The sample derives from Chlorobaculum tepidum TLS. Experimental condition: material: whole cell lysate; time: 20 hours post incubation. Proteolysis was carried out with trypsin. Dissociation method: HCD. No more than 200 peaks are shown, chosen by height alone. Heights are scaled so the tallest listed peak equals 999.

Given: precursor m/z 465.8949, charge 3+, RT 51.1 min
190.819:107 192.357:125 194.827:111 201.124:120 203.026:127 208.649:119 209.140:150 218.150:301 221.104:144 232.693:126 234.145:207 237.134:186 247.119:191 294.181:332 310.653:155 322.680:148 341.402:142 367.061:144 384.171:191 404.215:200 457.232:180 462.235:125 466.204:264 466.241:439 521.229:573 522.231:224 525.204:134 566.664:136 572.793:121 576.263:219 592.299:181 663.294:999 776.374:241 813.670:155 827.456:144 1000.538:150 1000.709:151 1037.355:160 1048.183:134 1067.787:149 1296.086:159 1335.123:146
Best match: M(ox)HVHVISGDGEAK
Confidence: 0.99
PTMs: oxidation on M1 | Formula: C58H94N18O20S | Calculated monoisotopic mass: 1394.6612 Da | Precursor error: +1.2 ppm | Backbone bonds with an ion: 7 of 12 | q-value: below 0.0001 | Measured neutral mass: 1394.663 Da
Annotated peaks: 218.150 is y2 | 404.215 is y4 | 576.263 is y6 | 663.294 is y7 | 776.374 is y8 | 384.171 is b3 | 521.229 is b4 | 310.653 is b5++ | 201.124 is y2-NH3 | 221.104 is b2-CH4SO | 457.232 is b4-CH4SO | 522.231 is b4 isotope